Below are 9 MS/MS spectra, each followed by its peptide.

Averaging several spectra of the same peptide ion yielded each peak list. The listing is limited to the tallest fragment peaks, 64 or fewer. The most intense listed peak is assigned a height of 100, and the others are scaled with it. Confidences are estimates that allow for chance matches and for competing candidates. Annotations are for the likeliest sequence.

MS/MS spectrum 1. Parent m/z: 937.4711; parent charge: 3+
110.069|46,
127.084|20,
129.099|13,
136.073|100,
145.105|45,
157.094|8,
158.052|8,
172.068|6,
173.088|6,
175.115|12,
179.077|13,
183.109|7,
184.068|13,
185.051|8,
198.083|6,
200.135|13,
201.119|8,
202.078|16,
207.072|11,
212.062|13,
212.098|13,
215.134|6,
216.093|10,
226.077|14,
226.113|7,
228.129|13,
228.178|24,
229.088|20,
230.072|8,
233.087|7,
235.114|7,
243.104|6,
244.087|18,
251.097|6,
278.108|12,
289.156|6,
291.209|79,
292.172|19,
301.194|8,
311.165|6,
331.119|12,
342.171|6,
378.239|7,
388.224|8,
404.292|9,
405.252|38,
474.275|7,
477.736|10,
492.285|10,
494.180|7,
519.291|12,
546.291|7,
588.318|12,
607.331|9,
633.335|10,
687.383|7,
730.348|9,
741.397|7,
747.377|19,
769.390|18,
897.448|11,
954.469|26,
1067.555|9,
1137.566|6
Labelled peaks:
y1 +K[iTRAQ4plex]: 291.209
y3 +NN: 519.291
y4 +N: 633.335
y5 +N: 747.377
y8 +YNI: 1137.566
b1 +[iTRAQ4plex]-F: 292.172
b2 +I: 405.252
b3 +S: 492.285
b5 +NY: 769.390
b6 +Q: 897.448
b7 +G: 954.469
b8 +I: 1067.555
y2-17: 388.224
y5-17: 730.348
b3-18: 474.275
b4-18: 588.318
a5: 741.397
int SNE: 331.119
int NIN: 342.171
int YSNE: 494.180
imm. Y: 136.073
whole tag: 145.105
Putative peptide: [iTRAQ4plex]-FISNYQGIYSNEIYNINNNNK[iTRAQ4plex]
How sure: confident, 99%
Modifications: an iTRAQ 4-plex tag on the N-terminus and an iTRAQ 4-plex tag on K21; Formula: C120[13C]6H188N32[15N]2O39; Order not fixed by the main ion series: N4-Y5, Y9-I13, Y14-I16

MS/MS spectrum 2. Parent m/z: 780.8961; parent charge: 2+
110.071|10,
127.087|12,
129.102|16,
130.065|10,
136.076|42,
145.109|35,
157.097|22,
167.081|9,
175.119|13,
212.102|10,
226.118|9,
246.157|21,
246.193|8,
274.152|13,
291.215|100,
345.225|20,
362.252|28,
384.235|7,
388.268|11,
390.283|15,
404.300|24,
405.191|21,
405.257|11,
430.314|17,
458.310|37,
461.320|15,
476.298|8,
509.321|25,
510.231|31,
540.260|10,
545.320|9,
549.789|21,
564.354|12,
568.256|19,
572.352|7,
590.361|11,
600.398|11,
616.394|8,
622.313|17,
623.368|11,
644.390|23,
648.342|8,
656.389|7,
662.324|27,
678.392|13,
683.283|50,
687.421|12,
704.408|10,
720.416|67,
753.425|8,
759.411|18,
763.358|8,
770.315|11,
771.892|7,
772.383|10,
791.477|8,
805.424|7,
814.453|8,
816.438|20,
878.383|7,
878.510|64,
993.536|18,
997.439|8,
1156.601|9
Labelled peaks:
y1 +R: 175.119
y4 +YLI: 564.354
y5 +N: 678.392
y6 +L: 791.477
y7 +S: 878.510
y8 +D: 993.536
y9 +Y: 1156.601
b1 +[iTRAQ4plex]-E: 274.152
b2 +M: 405.191
b3 +Y: 568.256
b4 +D: 683.283
b5 +S: 770.315
b7 +LN: 997.439
a1: 246.157
a3: 540.260
precursor-18^2+: 771.892
precursor-17^2+: 772.383
imm. Y: 136.076
whole tag: 145.109
Putative peptide: [iTRAQ4plex]-EMYDSLNYLIR
How sure: confident, 99%
Modifications: an iTRAQ 4-plex tag on the N-terminus; Formula: C67[13C]3H109N16[15N]O21S; Order not fixed by the main ion series: Y8-I10

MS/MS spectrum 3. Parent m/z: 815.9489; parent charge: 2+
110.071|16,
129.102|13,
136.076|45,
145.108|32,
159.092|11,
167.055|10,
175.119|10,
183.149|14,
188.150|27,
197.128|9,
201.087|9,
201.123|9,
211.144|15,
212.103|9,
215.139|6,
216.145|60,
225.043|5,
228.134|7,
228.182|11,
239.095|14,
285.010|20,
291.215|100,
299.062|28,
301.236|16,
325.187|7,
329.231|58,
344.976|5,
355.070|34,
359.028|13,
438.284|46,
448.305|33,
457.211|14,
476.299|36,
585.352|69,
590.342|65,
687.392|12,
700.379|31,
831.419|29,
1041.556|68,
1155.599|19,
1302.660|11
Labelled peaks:
y1 +K[iTRAQ4plex]: 291.215
y2 +F: 438.284
y3 +F: 585.352
y4 +D: 700.379
y5 +M: 831.419
y7 +PL: 1041.556
y8 +N: 1155.599
y9 +F: 1302.660
b1 +[iTRAQ4plex]-A: 216.145
b2 +L: 329.231
b3 +F: 476.299
b4 +N: 590.342
b5 +P: 687.392
a1: 188.150
a2: 301.236
a3: 448.305
int PL-28: 183.149
int PL: 211.144
int NP: 212.103
int NPL: 325.187
int PLMD: 457.211
whole tag: 145.108
Putative peptide: [iTRAQ4plex]-ALFNPLMDFFK[iTRAQ4plex]
How sure: confident, 99%
Modifications: an iTRAQ 4-plex tag on the N-terminus and an iTRAQ 4-plex tag on K11; Formula: C74[13C]6H119N15[15N]2O17S; Order not fixed by the main ion series: none

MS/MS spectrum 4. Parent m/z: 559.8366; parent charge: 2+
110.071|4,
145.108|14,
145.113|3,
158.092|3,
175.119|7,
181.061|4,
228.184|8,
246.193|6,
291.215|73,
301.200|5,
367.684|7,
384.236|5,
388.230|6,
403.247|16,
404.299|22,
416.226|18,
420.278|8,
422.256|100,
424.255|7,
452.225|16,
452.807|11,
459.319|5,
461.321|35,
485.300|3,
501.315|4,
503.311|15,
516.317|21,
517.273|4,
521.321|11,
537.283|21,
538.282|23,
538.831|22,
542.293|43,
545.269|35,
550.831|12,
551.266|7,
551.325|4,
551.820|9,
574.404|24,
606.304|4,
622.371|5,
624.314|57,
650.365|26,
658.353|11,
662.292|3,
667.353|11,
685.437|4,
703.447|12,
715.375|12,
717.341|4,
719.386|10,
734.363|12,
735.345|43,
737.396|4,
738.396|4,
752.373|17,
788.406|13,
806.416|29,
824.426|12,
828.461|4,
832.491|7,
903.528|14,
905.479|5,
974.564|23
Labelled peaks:
y1 +K[iTRAQ4plex]: 291.215
y2 +I: 404.299
y3 +G: 461.321
y4 +I: 574.404
y5 +E: 703.447
y6 +E: 832.491
y7 +A: 903.528
b3 +[iTRAQ4plex]-AAE: 416.226
b4 +E: 545.269
b5 +I: 658.353
b6 +G: 715.375
b7 +I: 828.461
y5-18: 685.437
a3: 388.230
a4: 517.273
precursor-18^2+: 550.831
precursor-17^2+: 551.325
whole tag: 145.108
Putative peptide: [iTRAQ4plex]-AAEEIGIK[iTRAQ4plex]
How sure: confident, 99%
Modifications: an iTRAQ 4-plex tag on the N-terminus and an iTRAQ 4-plex tag on K8; Formula: C44[13C]6H87N11[15N]2O15; Order not fixed by the main ion series: none

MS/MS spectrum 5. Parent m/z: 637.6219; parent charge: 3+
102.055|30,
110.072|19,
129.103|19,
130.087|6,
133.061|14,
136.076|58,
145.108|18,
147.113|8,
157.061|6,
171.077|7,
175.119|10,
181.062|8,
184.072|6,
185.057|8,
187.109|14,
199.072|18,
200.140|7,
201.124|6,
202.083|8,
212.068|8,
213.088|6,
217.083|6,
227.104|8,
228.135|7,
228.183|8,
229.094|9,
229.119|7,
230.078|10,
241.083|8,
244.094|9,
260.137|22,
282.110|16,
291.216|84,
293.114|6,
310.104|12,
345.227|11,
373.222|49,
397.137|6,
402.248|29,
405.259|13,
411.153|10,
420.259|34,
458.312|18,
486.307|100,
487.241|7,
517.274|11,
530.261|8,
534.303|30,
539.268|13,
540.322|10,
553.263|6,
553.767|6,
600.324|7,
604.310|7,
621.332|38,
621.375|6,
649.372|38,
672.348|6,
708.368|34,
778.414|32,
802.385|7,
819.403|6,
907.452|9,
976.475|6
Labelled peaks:
y1 +K[iTRAQ4plex]: 291.216
y2 +E: 420.259
y3 +N: 534.303
y4 +S: 621.332
y5 +S: 708.368
b1 +[iTRAQ4plex]-D: 260.137
b2 +I: 373.222
b3 +L: 486.307
b4 +Y: 649.372
b5 +E: 778.414
b6 +E: 907.452
y2-18: 402.248
y3-17: 517.274
y4-17: 604.310
y6-18: 819.403
b7-98: 976.475
a2: 345.227
a3: 458.312
a4: 621.375
int SN-18: 184.072
int ES-18: 199.072
int SN: 202.083
int ES: 217.083
int NE: 244.094
int YE: 293.114
imm. E: 102.055
imm. Y: 136.076
whole tag: 145.108
Putative peptide: [iTRAQ4plex]-DILYEES[Phospho]ESSNEK[iTRAQ4plex]
How sure: confident, 98%
Modifications: an iTRAQ 4-plex tag on the N-terminus, phosphorylation on S7 and an iTRAQ 4-plex tag on K13; Formula: C72[13C]6H124N17[15N]2O34P; Order not fixed by the main ion series: S7-E8

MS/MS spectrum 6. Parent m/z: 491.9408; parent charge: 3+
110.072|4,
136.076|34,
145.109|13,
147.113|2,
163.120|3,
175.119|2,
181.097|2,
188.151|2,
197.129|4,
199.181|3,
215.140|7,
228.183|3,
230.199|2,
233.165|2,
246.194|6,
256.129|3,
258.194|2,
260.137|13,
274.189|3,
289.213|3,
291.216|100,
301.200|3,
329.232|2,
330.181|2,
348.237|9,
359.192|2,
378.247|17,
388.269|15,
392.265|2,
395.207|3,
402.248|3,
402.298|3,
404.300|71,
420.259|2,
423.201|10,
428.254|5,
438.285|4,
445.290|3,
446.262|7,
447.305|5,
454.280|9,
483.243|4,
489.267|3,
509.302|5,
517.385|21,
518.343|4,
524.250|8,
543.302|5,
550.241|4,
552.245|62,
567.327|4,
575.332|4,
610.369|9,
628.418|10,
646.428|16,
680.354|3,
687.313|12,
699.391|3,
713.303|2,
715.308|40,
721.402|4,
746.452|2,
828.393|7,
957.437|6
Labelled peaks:
y1 +K[iTRAQ4plex]: 291.216
y2 +L: 404.300
y3 +I: 517.385
y4 +E: 646.428
b1 +[iTRAQ4plex]-D: 260.137
b2 +Y: 423.201
b3 +E: 552.245
b4 +Y: 715.308
b5 +I: 828.393
b6 +E: 957.437
y1-17: 274.189
y4-18: 628.418
a2: 395.207
a3: 524.250
a4: 687.313
imm. Y: 136.076
whole tag: 145.109
Putative peptide: [iTRAQ4plex]-DYEYIEILK[iTRAQ4plex]
How sure: confident, 99%
Modifications: an iTRAQ 4-plex tag on the N-terminus and an iTRAQ 4-plex tag on K9; Formula: C64[13C]6H108N12[15N]2O20; Order not fixed by the main ion series: none

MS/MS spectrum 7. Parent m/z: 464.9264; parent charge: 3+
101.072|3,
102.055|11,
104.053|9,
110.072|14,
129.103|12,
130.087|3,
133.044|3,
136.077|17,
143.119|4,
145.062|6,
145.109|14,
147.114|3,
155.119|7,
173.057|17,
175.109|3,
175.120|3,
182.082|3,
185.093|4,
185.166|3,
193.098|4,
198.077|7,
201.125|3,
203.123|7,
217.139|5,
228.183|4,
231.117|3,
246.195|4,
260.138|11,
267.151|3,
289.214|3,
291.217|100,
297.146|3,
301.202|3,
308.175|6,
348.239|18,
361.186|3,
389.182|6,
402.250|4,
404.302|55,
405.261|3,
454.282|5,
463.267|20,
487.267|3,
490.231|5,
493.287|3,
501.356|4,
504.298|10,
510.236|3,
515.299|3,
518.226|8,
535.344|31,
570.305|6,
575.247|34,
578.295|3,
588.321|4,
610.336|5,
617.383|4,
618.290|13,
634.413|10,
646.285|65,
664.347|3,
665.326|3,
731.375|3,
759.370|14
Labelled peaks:
y1 +K[iTRAQ4plex]: 291.217
y2 +L: 404.302
y3 +M: 535.344
y4 +V: 634.413
b1 +[iTRAQ4plex]-D: 260.138
b2 +E: 389.182
b3 +E: 518.226
b4 +G: 575.247
b5 +A: 646.285
b6 +I: 759.370
y4-17: 617.383
a2: 361.186
a3: 490.231
a5: 618.290
a6: 731.375
int VM-28: 203.123
int VM: 231.117
imm. E: 102.055
imm. M: 104.053
whole tag: 145.109
Putative peptide: [iTRAQ4plex]-DEEGAIVMLK[iTRAQ4plex]
How sure: confident, 99%
Modifications: an iTRAQ 4-plex tag on the N-terminus and an iTRAQ 4-plex tag on K10; Formula: C55[13C]6H105N13[15N]2O19S; Order not fixed by the main ion series: none

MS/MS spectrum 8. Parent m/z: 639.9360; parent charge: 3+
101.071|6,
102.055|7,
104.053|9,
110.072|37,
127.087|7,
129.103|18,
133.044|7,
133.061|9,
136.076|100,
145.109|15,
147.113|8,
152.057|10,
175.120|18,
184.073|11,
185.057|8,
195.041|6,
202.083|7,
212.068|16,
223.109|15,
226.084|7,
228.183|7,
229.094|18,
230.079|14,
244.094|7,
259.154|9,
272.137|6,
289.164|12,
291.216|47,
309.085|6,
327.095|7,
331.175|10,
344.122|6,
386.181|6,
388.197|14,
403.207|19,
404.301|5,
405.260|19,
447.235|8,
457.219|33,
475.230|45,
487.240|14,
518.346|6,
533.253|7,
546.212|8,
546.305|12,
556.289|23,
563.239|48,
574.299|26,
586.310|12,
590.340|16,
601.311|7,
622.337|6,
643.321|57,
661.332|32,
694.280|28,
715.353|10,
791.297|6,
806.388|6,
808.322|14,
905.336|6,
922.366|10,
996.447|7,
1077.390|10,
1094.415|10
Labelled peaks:
y1 +R: 175.120
y2 +N: 289.164
y3 +N: 403.207
y4 +C[Carbamidomethyl]: 563.239
y5 +M: 694.280
y6 +N: 808.322
y7 +N: 922.366
y9 +GD: 1094.415
b2 +[iTRAQ4plex]-GE: 331.175
b3 +G: 388.197
b4 +S: 475.230
b5 +V: 574.299
b6 +S: 661.332
b9 +YGD: 996.447
y2-17: 272.137
y3-17: 386.181
y4-17: 546.212
y6-17: 791.297
y7-17: 905.336
y9-17: 1077.390
b4-18: 457.219
b5-18: 556.289
b6-18: 643.321
b7-18: 806.388
a4: 447.235
a5: 546.305
int DN-28: 202.083
int NN: 229.094
int DN: 230.079
int DNN: 344.122
imm. E: 102.055
imm. M: 104.053
imm. C(cam): 133.044
imm. Y: 136.076
whole tag: 145.109
Putative peptide: [iTRAQ4plex]-GEGSVSYGDNNMC[Carbamidomethyl]NNR
How sure: confident, 99%
Modifications: an iTRAQ 4-plex tag on the N-terminus and carbamidomethylation on C13; Formula: C71[13C]3H116N25[15N]O30S2; Order not fixed by the main ion series: G1-E2, G8-D9

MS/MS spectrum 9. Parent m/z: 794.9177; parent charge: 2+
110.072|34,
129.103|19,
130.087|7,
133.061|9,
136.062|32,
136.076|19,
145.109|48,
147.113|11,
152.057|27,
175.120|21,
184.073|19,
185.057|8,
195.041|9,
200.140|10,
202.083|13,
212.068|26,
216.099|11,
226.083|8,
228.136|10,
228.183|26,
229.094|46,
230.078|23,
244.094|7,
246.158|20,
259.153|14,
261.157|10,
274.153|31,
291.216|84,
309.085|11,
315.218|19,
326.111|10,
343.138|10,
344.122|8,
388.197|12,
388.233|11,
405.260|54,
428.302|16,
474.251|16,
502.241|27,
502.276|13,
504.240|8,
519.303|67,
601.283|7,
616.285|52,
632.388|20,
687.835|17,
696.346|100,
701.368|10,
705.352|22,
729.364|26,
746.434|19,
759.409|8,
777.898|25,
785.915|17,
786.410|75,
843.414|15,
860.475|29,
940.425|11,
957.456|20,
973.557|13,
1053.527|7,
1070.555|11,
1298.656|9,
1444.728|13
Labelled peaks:
y1 +K[iTRAQ4plex]: 291.216
y2 +N: 405.260
y3 +N: 519.303
y4 +I: 632.388
y5 +N: 746.434
y6 +N: 860.475
y7 +L: 973.557
b1 +[iTRAQ4plex]-E: 274.153
b2 +N: 388.197
b3 +N: 502.241
b4 +N: 616.285
b5 +L: 729.364
b6 +N: 843.414
b7 +N: 957.456
y2-17: 388.233
y3-17: 502.276
b7-17: 940.425
a1: 246.158
a5: 701.368
precursor-18^2+: 785.915
precursor-17^2+: 786.410
int NL-28: 200.140
int NL: 228.136
int NN: 229.094
int NNN: 343.138
whole tag: 145.109
Putative peptide: [iTRAQ4plex]-ENNNLNNINNK[iTRAQ4plex]
How sure: confident, 99%
Modifications: an iTRAQ 4-plex tag on the N-terminus and an iTRAQ 4-plex tag on K11; Formula: C59[13C]6H109N21[15N]2O23; Order not fixed by the main ion series: none

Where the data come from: The sample analysed here came from Plasmodium falciparum. The technique used to fragment the peptides was HCD.